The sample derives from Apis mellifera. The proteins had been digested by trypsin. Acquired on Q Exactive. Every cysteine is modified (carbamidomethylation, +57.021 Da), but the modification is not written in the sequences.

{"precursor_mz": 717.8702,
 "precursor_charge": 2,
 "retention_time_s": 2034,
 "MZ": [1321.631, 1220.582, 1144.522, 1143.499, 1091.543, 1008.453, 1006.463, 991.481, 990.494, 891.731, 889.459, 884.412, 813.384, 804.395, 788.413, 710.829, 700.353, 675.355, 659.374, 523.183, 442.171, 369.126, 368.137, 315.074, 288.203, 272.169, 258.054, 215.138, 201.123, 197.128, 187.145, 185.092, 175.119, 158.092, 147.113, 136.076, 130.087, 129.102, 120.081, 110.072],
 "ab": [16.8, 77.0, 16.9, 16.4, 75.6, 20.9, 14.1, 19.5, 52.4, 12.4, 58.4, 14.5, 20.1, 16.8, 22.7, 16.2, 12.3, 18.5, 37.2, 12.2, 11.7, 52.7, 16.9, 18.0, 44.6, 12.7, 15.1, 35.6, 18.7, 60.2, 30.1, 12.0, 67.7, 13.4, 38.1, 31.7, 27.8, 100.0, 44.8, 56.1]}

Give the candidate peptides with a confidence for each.
ITETTTEIEELR
Chance of being right: 0.99
Other contenders: -

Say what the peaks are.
{"y1-NH3": 158.09, "y1": 175.12, "a2": 187.15, "b2-H2O": 197.13, "b2": 215.14, "y2": 288.20, "y5": 659.37, "y6": 788.41, "b8": 889.46, "y8": 990.49, "y9": 1091.54, "y10": 1220.58, "y11": 1321.63}

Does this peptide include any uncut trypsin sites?
None were missed.

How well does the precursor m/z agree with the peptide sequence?
A theoretical m/z of 717.8698 puts the error at +0.6 ppm.

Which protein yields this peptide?
RUN and FYVE domain-containing protein 2 isoform X4 (LOC724787, A0A7M7IJM2), residues 479 to 490.